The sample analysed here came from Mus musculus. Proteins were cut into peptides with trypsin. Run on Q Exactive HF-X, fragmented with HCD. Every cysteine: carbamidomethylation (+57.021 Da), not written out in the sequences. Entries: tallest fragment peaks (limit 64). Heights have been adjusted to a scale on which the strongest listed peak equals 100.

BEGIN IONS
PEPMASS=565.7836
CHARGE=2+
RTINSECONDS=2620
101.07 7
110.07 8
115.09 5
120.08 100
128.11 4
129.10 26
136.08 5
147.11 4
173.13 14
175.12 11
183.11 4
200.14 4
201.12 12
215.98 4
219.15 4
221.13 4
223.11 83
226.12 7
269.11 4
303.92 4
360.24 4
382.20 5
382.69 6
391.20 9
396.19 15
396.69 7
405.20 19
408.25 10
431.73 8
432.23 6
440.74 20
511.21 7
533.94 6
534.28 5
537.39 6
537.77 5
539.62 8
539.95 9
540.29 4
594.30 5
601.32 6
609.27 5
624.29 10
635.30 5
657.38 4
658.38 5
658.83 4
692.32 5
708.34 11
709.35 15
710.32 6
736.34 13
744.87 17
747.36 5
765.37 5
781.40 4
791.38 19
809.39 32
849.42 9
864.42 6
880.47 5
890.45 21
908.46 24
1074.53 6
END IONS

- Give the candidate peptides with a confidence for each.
  VTQQHNTVFG
Est. probability: 0.99

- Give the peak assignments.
  F immonium = 120.08, y2 = 223.11, b7 = 809.39, b8 = 908.46, b8-H2O = 890.45, b7-H2O = 791.38, b7++ = 405.20, b7-H2O++ = 396.19, a2 = 173.13, b2 = 201.12, b6 = 708.34, H immonium = 110.07, b7-NH3++ = 396.69, Q immonium = 101.07, a8 = 880.47, b5 = 594.30, b2-H2O = 183.11, a7 = 781.40
Probably co-isolated: MHNQIPQITCDGKR, charge 3, m/z 566.61; its peaks: y1 = 175.12, b2 = 269.11, y3 = 360.24, b4 = 511.21, b5 = 624.29, y5 = 635.30, y6 = 736.34, y9 = 1074.53